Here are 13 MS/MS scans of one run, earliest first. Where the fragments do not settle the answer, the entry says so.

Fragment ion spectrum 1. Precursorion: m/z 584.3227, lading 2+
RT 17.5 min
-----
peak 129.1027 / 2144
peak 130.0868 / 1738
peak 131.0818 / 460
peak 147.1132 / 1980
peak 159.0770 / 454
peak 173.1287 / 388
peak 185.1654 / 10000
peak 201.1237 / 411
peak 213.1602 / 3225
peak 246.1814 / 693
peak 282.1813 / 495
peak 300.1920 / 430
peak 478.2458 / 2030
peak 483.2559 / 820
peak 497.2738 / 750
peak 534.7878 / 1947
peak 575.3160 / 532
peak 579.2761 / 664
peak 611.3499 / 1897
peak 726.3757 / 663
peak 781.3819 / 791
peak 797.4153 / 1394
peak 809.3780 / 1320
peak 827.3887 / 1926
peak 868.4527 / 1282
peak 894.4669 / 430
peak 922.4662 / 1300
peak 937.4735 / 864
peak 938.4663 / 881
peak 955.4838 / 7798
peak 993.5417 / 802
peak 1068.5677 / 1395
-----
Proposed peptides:
1. VLSAADKTNVK with a sodium ion in place of a proton (+21.982 Da) (unlocalised) - 0.90
Assignments: 129.1027 y1-H2O, 130.0868 y1-NH3, 131.0818 SA-CO internal, 147.1132 y1, 159.0770 SA internal, 173.1287 LS-CO internal, 185.1654 a2, 201.1237 LS internal, 213.1602 b2, 246.1814 y2, 282.1813 b3-H2O, 300.1920 b3, 478.2458 y9++, 534.7878 y10++, 575.3160 precursor-H2O++, 579.2761 b6, 726.3757 y6, 797.4153 y7, 868.4527 y8, 894.4669 a9, 922.4662 b9, 937.4735 y9-H2O, 938.4663 y9-NH3, 955.4838 y9, 1068.5677 y10

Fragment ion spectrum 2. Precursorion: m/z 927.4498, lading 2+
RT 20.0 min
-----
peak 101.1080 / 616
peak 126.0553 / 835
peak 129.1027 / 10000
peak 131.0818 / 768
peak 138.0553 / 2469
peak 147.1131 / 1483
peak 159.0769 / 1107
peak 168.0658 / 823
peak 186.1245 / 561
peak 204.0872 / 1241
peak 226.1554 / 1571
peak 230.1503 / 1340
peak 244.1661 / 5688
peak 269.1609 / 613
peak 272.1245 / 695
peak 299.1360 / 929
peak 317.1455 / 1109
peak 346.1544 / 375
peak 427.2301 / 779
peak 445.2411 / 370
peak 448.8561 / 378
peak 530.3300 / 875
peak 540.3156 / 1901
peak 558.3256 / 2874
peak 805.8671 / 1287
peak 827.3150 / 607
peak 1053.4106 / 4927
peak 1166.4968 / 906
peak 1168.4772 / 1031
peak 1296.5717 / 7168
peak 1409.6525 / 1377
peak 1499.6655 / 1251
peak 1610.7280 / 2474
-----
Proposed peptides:
1. ASGTKLPEC(cam)EAVC(cam)GKPK and a sodium ion in place of a proton (+21.982 Da), position not fixed by the fragments - 0.40
Assignments: 101.1080 imm(K), 129.1027 y1-H2O, 131.0818 a2, 147.1131 y1, 159.0769 b2, 186.1245 GK internal, 226.1554 y2-H2O, 230.1503 TK internal, 244.1661 y2, 299.1360 b4-H2O, 317.1455 b4, 346.1544 C(cam)GK internal, 427.2301 b5-H2O, 445.2411 b5, 530.3300 a6, 540.3156 b6-H2O, 558.3256 b6, 805.8671 b15++, 1296.5717 y11, 1409.6525 y12, 1610.7280 b15

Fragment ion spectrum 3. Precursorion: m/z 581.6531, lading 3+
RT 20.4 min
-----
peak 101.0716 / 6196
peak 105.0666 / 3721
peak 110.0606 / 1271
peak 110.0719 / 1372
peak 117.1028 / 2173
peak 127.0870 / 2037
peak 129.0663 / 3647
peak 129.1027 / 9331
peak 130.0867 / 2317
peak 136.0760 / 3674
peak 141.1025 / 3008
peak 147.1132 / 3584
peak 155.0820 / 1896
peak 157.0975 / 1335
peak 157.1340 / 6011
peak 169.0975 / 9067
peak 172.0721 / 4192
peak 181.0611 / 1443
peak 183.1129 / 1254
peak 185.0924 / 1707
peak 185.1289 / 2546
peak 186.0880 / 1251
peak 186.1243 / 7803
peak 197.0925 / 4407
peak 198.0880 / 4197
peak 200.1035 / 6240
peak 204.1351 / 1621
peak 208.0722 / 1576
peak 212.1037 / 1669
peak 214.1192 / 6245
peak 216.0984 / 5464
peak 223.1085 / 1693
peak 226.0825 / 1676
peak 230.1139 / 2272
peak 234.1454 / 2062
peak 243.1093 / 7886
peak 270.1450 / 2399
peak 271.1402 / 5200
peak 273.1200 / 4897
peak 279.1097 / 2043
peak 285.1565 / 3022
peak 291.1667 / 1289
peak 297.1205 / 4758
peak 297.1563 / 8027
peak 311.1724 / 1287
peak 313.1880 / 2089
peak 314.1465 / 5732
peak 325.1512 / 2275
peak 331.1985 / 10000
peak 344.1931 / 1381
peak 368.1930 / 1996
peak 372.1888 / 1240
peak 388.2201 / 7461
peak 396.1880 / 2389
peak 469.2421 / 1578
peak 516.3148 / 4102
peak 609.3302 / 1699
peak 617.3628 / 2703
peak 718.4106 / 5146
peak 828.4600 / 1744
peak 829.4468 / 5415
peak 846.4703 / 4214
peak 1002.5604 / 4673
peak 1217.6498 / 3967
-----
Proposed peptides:
1. VNGAAISQGVQTTK(cam)PSK - 0.75
Assignments: 101.0716 imm(Q), 129.1027 y1-H2O, 130.0867 y1-NH3, 147.1132 y1, 157.0975 y3-H2O++, 186.1243 a2, 197.0925 b2-NH3, 200.1035 GAA internal, 214.1192 b2, 234.1454 y2, 243.1093 NGA internal, 271.1402 b3, 273.1200 SQG internal, 285.1565 QGV internal, 313.1880 y3-H2O, 314.1465 NGAA internal, 325.1512 b4-NH3, 331.1985 y3, 372.1888 SQGV internal, 388.2201 TTK(cam) internal, 396.1880 b5-NH3, 516.3148 y4, 609.3302 y11++, 617.3628 y5, 718.4106 y6, 828.4600 y7-H2O, 829.4468 y7-NH3, 846.4703 y7, 1002.5604 y9, 1217.6498 y11

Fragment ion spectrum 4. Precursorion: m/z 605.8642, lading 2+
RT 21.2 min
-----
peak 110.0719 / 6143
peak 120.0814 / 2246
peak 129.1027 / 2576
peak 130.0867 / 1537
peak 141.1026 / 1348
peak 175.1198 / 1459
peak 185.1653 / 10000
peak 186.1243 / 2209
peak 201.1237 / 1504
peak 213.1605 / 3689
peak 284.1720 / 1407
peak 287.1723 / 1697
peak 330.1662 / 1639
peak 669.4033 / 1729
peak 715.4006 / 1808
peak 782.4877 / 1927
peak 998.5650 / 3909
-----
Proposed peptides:
1. IVTDLTK(cam)VHK - 0.20
2. LVTDLTK(cam)VHK - 0.20
I/L variants: identical fragment masses.
Assignments for the first candidate: 110.0719 imm(H), 129.1027 y1-H2O, 130.0867 y1-NH3, 185.1653 a2, 201.1237 VT internal, 213.1605 b2, 284.1720 y2, 287.1723 TK(cam) internal, 330.1662 TDL internal, 669.4033 y5, 782.4877 y6, 998.5650 y8

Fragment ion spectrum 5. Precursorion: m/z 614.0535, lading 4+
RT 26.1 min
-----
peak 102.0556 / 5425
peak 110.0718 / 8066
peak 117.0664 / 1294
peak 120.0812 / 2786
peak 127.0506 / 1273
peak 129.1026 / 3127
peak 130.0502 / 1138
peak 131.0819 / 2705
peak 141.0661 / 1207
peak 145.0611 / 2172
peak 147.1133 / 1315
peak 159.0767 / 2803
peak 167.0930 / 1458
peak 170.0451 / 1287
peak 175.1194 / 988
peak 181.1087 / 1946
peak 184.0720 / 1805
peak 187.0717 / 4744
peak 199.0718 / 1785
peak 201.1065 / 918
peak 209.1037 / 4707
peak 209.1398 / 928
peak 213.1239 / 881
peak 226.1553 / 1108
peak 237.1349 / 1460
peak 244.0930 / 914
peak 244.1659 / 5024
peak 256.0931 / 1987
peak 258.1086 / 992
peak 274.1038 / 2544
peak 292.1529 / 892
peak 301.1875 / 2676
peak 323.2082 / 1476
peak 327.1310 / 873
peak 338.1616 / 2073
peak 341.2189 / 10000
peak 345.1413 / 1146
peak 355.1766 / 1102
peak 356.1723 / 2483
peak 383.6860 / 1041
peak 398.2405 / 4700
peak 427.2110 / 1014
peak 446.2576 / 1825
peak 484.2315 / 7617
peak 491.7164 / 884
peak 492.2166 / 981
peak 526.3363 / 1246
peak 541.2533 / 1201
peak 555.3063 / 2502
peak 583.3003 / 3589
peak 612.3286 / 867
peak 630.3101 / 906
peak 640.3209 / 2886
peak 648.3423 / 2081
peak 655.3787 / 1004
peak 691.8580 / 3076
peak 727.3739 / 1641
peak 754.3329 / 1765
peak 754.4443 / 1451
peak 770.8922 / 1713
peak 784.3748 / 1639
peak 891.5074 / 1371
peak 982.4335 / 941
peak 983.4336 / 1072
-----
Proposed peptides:
1. HAFAGVGSGESASGEAFHVEK(cam)PPK - 0.70
Assignments: 102.0556 imm(E), 110.0718 imm(H), 117.0664 GS-CO internal, 120.0812 imm(F), 127.0506 GS-H2O internal, 129.1026 y1-H2O, 131.0819 SA-CO internal, 141.0661 SA-H2O internal, 145.0611 GS internal, 147.1133 y1, 159.0767 SA internal, 181.1087 a2, 187.0717 GE internal, 209.1037 b2, 209.1398 HV-CO internal, 226.1553 y2-H2O, 237.1349 HV internal, 244.1659 y2, 256.0931 SGE-H2O internal, 258.1086 GEA internal, 274.1038 SGE internal, 292.1529 b6++, 323.2082 y3-H2O, 338.1616 b3-H2O, 341.2189 y3, 345.1413 GESA internal, 355.1766 b8-H2O++, 356.1723 b3, 383.6860 b9-H2O++, 427.2110 b4, 446.2576 y7++, 484.2315 b5, 526.3363 y4, 555.3063 y9++, 583.3003 b6, 612.3286 a7, 640.3209 b7, 648.3423 y11++, 655.3787 y5, 691.8580 y12++, 727.3739 y13++, 754.4443 y6, 770.8922 y14++, 784.3748 b9, 891.5074 y7, 982.4335 b11-H2O, 983.4336 b11-H2O isotope

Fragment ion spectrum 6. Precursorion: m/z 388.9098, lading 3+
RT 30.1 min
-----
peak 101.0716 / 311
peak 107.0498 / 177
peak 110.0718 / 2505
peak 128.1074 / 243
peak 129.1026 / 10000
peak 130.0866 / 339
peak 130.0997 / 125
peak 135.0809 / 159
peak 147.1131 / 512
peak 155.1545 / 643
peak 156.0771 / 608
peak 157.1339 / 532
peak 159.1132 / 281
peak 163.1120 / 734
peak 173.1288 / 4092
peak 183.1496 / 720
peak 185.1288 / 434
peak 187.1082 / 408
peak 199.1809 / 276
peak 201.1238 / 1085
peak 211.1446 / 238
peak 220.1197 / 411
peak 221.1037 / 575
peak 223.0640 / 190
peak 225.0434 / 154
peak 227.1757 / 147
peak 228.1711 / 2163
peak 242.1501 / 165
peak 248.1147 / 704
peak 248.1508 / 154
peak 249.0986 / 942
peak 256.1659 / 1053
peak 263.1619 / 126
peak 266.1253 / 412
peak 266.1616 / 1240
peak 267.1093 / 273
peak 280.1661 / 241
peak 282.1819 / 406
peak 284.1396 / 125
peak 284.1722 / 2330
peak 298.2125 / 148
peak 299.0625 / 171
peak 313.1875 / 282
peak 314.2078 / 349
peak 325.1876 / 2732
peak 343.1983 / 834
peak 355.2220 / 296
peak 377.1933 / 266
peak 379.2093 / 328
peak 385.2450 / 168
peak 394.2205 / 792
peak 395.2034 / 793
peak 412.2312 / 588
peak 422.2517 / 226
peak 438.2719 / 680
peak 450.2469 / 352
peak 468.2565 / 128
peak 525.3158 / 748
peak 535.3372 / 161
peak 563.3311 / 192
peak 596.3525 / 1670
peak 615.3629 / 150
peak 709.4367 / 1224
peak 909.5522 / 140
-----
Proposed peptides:
1. (cam)-VVSILAIQHK - 0.75
Assignments: 101.0716 imm(Q), 110.0718 imm(H), 129.1026 a1, 130.0866 y1-NH3, 147.1131 y1, 157.1339 LA-CO internal, 159.1132 VS-CO internal, 173.1288 SI-CO internal, 185.1288 LA internal, 187.1082 VS internal, 199.1809 IL-CO internal, 201.1238 SI internal, 227.1757 IL internal, 228.1711 a2, 242.1501 IQ internal, 256.1659 b2, 263.1619 y4++, 266.1253 QH internal, 266.1616 y2-H2O, 284.1722 y2, 298.2125 ILA internal, 313.1875 AIQ internal, 314.2078 SIL internal, 325.1876 b3-H2O, 343.1983 b3, 355.2220 y6++, 379.2093 IQH internal, 385.2450 SILA internal, 394.2205 y3-H2O, 395.2034 y3-NH3, 412.2312 y3, 438.2719 b4-H2O, 450.2469 AIQH internal, 525.3158 y4, 596.3525 y5, 709.4367 y6, 909.5522 y8

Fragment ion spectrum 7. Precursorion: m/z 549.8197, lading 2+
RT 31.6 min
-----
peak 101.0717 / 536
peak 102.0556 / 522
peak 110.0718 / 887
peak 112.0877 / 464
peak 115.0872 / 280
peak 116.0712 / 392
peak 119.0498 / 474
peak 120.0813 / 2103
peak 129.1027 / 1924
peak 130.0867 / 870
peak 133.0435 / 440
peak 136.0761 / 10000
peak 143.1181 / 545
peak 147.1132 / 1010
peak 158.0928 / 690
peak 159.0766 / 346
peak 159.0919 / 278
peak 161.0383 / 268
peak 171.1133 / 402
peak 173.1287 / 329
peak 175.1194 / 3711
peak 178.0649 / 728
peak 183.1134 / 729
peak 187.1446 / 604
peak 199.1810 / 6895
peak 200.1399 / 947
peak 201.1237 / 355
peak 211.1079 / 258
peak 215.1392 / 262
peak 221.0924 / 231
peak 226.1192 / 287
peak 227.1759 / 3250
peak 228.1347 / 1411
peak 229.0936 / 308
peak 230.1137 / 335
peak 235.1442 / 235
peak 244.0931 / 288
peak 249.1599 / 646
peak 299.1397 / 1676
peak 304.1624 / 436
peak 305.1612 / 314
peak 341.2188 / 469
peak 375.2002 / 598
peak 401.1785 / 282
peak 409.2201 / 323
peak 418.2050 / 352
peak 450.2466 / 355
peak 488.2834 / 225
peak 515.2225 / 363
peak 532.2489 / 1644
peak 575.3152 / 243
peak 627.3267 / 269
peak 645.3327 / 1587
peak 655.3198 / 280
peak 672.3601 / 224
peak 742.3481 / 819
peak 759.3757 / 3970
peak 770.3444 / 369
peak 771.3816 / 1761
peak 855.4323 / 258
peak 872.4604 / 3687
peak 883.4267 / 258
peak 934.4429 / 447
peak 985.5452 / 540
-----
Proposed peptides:
1. LLININNER - 0.99
Assignments: 102.0556 imm(E), 112.0877 imm(R-NH3), 158.0928 y1-NH3, 175.1194 y1, 199.1810 a2, 200.1399 IN-CO internal, 227.1759 b2, 228.1347 IN internal, 229.0936 NN internal, 244.0931 NE internal, 304.1624 y2, 341.2188 LIN internal, 401.1785 y3-NH3, 418.2050 y3, 515.2225 y4-NH3, 532.2489 y4, 627.3267 y5-H2O, 645.3327 y5, 742.3481 y6-NH3, 759.3757 y6, 855.4323 y7-NH3, 872.4604 y7, 985.5452 y8

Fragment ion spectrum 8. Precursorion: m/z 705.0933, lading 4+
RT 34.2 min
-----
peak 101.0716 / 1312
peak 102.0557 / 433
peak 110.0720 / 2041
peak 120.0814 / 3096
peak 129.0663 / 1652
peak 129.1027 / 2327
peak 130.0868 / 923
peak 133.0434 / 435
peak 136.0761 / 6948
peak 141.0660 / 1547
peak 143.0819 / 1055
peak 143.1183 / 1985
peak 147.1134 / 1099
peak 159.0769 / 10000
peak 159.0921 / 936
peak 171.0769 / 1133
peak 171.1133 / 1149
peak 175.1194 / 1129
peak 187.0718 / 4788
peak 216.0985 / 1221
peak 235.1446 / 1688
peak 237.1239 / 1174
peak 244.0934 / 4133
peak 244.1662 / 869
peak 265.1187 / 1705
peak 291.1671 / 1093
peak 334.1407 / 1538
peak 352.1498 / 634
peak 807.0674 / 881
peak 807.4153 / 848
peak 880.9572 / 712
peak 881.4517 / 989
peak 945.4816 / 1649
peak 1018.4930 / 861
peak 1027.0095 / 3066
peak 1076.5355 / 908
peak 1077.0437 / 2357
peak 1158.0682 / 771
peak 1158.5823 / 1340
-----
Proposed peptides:
1. DAGASTYVYEFQH(cam)RPSFSSVMRPK - 0.30
2. DAGASTYVYEFQHRPSFSSVM(cam)RPK - 0.05
Positional isomers that this scan does not fully resolve.
Assignments for the first candidate: 101.0716 imm(Q), 102.0557 imm(E), 110.0720 imm(H), 120.0814 imm(F), 129.0663 AG internal, 129.1027 y1-H2O, 130.0868 y1-NH3, 136.0761 imm(Y), 147.1134 y1, 159.0769 a2, 187.0718 b2, 216.0985 a3, 237.1239 TY-CO internal, 244.0934 b3, 244.1662 y2, 265.1187 TY internal, 334.1407 STY-H2O internal, 352.1498 STY internal, 807.4153 y13++, 880.9572 y14++, 881.4517 y14++ isotope, 945.4816 y15++, 1018.4930 y16-NH3++, 1027.0095 y16++, 1076.5355 y17++, 1158.0682 y18++

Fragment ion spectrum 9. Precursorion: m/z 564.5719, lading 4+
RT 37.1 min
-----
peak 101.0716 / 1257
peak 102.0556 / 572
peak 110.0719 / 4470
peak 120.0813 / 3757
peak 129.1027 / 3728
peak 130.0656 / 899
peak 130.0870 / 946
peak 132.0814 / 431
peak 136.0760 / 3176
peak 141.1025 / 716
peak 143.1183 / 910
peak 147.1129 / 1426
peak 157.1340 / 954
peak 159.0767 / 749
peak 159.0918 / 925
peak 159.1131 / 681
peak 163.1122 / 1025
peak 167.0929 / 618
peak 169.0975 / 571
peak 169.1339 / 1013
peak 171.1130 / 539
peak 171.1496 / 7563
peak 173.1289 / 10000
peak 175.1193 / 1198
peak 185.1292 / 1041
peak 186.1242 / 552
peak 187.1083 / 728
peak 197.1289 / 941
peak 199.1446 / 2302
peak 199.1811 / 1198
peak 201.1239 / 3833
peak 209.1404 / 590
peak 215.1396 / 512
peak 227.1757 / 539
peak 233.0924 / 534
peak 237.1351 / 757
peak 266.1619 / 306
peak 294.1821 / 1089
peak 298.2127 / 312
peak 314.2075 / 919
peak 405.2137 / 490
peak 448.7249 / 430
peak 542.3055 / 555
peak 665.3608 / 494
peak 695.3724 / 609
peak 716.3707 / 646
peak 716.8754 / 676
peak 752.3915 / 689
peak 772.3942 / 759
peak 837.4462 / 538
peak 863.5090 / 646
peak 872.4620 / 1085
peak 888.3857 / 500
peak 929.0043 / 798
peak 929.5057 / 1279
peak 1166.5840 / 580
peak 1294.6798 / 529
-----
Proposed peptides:
1. VVSILAIQHKDWLSGK(cam)EFK - 0.60
2. VVSILAIQHKDWLSGKE(cam)FK - 0.05
Positional isomers that this scan does not fully resolve.
Assignments for the first candidate: 101.0716 imm(Q), 102.0556 imm(E), 110.0719 imm(H), 120.0813 imm(F), 129.1027 y1-H2O, 130.0870 y1-NH3, 147.1129 y1, 159.0918 imm(W), 171.1496 a2, 199.1446 b2, 294.1821 y2, 298.2127 ILA internal, 314.2075 SIL internal, 405.2137 y3-H2O, 665.3608 y5, 716.3707 y11++, 716.8754 y11++ isotope, 752.3915 y6, 872.4620 y14++, 929.0043 y15++, 929.5057 y15++ isotope, 1166.5840 y9, 1294.6798 y10

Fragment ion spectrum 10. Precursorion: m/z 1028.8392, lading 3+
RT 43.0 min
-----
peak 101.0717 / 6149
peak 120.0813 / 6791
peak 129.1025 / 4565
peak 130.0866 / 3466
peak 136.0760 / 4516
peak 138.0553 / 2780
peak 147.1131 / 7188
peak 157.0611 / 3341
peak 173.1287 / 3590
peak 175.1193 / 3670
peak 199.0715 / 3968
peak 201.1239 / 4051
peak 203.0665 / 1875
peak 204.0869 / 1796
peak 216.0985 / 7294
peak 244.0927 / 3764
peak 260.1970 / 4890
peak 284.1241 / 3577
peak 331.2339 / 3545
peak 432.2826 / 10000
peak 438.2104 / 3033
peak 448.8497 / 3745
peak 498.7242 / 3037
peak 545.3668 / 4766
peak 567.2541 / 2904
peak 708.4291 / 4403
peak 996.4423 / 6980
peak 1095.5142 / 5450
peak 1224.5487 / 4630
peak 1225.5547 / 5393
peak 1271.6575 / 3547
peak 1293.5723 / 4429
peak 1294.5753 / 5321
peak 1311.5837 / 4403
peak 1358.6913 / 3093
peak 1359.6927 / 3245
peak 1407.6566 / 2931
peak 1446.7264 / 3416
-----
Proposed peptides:
1. N(deam)SVNELSHNVESISQSSSSNFQYITALK - 0.85
Assignments: 101.0717 imm(Q), 120.0813 imm(F), 129.1025 y1-H2O, 130.0866 y1-NH3, 136.0760 imm(Y), 147.1131 y1, 173.1287 LS-CO internal, 201.1239 LS internal, 203.0665 b2, 216.0985 SQ internal, 244.0927 NE internal, 260.1970 y2, 284.1241 b3-H2O, 331.2339 y3, 432.2826 y4, 438.2104 SHNV internal, 498.7242 b9++, 545.3668 y5, 708.4291 y6, 996.4423 b9, 1095.5142 b10, 1224.5487 b11, 1225.5547 b11 isotope, 1271.6575 y11, 1293.5723 b12-H2O, 1294.5753 b12-H2O isotope, 1311.5837 b12, 1358.6913 y12, 1359.6927 y12 isotope

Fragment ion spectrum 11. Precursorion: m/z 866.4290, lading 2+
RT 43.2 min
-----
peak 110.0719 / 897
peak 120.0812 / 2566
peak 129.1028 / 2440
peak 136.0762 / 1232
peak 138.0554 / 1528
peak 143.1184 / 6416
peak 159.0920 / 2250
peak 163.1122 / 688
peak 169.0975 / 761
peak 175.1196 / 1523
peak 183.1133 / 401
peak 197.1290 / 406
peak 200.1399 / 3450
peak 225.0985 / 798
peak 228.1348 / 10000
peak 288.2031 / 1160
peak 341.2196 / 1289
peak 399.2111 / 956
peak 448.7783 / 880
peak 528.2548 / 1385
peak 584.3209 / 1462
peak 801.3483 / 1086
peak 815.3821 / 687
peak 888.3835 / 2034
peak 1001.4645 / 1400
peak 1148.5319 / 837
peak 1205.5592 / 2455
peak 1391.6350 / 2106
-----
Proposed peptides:
1. (cam)-LGIWGFLSTGDEHSR - 0.75
Assignments: 110.0719 imm(H), 120.0812 imm(F), 143.1184 a1, 159.0920 imm(W), 175.1196 y1, 200.1399 a2, 225.0985 HS internal, 228.1348 b2, 341.2196 b3, 399.2111 y3, 528.2548 y4, 584.3209 b5, 801.3483 y7, 888.3835 y8, 1001.4645 y9, 1148.5319 y10, 1205.5592 y11, 1391.6350 y12

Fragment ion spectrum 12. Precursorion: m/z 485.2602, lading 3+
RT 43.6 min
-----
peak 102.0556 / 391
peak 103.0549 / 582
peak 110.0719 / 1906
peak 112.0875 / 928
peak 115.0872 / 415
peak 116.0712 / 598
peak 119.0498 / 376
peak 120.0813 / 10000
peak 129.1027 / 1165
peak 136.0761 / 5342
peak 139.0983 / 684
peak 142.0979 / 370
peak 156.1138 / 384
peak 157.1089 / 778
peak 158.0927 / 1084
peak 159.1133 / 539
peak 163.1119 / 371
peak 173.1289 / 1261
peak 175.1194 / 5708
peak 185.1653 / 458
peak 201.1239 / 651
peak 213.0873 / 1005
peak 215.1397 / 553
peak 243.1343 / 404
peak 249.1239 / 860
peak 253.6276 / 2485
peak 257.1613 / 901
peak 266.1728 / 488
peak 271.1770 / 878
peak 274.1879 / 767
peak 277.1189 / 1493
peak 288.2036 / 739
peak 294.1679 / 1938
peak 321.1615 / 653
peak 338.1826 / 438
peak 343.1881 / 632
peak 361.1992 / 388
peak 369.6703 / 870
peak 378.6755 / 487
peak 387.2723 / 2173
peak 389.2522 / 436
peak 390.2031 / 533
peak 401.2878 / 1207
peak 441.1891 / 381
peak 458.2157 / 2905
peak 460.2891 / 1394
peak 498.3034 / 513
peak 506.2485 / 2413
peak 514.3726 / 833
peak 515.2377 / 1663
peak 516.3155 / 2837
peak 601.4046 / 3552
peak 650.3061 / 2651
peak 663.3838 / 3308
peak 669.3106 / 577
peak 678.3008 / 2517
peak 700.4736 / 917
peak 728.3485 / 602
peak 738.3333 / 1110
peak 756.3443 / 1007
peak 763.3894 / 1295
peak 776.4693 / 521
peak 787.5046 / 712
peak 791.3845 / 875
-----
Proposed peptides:
1. RWN(deam)GYLFELVR - 0.99
Assignments: 102.0556 imm(E), 112.0875 imm(R-NH3), 120.0813 imm(F), 136.0761 imm(Y), 157.1089 y1-H2O, 158.0927 y1-NH3, 175.1194 y1, 215.1397 EL-CO internal, 243.1343 EL internal, 249.1239 FE-CO internal, 257.1613 y2-NH3, 274.1879 y2, 277.1189 FE internal, 343.1881 b2, 387.2723 y3, 390.2031 LFE internal, 441.1891 b3-NH3, 458.2157 b3, 498.3034 y4-H2O, 515.2377 b4, 516.3155 y4, 650.3061 a5, 663.3838 y5, 678.3008 b5, 763.3894 a6, 776.4693 y6, 791.3845 b6

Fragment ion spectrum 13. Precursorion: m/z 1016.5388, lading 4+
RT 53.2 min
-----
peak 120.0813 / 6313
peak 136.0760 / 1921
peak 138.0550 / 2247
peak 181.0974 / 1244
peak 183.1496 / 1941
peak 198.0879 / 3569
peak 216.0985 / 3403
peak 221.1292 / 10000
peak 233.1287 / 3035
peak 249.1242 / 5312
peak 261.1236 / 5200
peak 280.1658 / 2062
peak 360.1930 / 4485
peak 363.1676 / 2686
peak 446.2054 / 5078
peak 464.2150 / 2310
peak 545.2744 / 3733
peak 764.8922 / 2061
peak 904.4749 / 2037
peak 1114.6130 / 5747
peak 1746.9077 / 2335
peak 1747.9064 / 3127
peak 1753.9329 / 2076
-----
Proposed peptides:
1. TFNTVPYVVGLNKHEFGWILPTVMGFPLSEGKLDQK at M+1 - 0.55
Assignments: 120.0813 imm(F), 136.0760 imm(Y), 198.0879 NT-H2O internal, 216.0985 NT internal, 221.1292 a2, 233.1287 PY-CO internal, 249.1242 b2, 261.1236 PY internal, 360.1930 VPY internal, 363.1676 b3, 446.2054 b4-H2O, 464.2150 b4, 545.2744 b5-H2O, 904.4749 y8, 1114.6130 y10, 1746.9077 y16, 1747.9064 y16 isotope

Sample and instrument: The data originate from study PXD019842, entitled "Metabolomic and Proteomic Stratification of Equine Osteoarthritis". Sample: Equus caballus. Recorded for this sample: material: synovial fluid; extract: native (no depletion). The proteins had been digested by trypsin. Instrument of acquisition: Q Exactive.